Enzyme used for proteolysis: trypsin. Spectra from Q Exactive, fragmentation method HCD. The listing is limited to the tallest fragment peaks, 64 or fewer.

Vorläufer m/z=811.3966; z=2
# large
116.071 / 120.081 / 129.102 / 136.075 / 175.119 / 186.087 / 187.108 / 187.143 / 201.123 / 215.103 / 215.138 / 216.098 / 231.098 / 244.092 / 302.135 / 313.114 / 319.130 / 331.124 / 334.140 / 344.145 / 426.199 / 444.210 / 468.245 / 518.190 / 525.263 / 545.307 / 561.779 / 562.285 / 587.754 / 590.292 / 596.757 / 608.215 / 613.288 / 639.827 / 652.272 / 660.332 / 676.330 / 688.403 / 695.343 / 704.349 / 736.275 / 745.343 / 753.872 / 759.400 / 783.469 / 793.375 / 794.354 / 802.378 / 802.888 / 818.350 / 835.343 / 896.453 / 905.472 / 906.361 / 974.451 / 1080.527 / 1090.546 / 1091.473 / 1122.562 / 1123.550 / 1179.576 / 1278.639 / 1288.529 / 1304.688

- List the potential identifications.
  DVEVGPEHVDEGLAR (near certain, 99%)

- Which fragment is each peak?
  y11^2+ 590.292
y11 1179.576
b3 344.145
y12^2+ 639.827
y10 1122.562
b2 215.103
y13^2+ 704.349
y1 175.119
precursor-17^2+ 802.888
a2 187.108
y5 545.307
y10^2+ isotope 562.285
y10^2+ 561.779
y7 759.400
y14^2+ 753.872
y8 896.453
y12 1278.639
y6 660.332
y13-18^2+ 695.343

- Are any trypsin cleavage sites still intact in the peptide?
  Missed cleavages: none.

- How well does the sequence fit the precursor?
  Since the calculated m/z is 811.3945, the error works out to +2.6 ppm.

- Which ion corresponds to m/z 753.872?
  m/z 753.872 is identified as y14^2+, representing the last 14 residues (VEVGPEHVDEGLAR), charge 2+.

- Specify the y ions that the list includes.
  y1, y5, y6, y7, y8, y10, y11, y12, y13 and y14.